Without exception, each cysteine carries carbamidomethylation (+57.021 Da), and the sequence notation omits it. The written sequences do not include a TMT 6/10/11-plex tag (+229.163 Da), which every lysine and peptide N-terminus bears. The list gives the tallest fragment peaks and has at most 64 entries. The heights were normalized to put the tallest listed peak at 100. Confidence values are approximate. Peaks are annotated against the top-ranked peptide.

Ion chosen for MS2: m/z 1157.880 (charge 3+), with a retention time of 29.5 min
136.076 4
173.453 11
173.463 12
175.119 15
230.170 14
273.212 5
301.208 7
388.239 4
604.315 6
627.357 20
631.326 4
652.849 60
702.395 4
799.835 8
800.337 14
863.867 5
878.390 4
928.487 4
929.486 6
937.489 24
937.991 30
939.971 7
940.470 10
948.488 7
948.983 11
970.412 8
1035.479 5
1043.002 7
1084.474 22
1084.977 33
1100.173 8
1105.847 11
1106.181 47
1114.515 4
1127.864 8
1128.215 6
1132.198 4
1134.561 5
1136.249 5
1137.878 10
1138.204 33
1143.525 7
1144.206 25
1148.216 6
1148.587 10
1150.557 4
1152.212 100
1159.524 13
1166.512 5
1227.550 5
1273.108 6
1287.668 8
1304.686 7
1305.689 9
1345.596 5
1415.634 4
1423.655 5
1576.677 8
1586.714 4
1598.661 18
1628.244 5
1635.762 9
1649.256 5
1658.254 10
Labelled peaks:
175.119 → y1
627.357 → y5
1304.686 → y10
652.849 → y10^2
937.489 → y15^2
301.208 → b1
388.239 → b2
604.315 → b4
878.390 → b6
1227.550 → b9
1598.661 → b12
1649.256 → b26^2
1287.668 → y10-NH3
928.487 → y15-H2O^2
273.212 → a1
1152.212 → precursor-NH3^3
136.076 → immonium Y
230.170 → cleaved tag
937.991 → y15^2+i
1305.689 → y10+i
Proposed peptide: ASSENCYSVYADQVNIDYLMNRPQNLR plus a sodium ion in place of a proton (+21.982 Da), site not determined - weak, 40%; else anything else - weak, 60%

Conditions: The material is from Homo sapiens. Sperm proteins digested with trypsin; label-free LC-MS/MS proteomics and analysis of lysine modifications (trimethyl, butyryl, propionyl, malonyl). Peptides were produced with trypsin as the protease. Spectra were acquired by HCD fragmentation; the instrument was Orbitrap Fusion.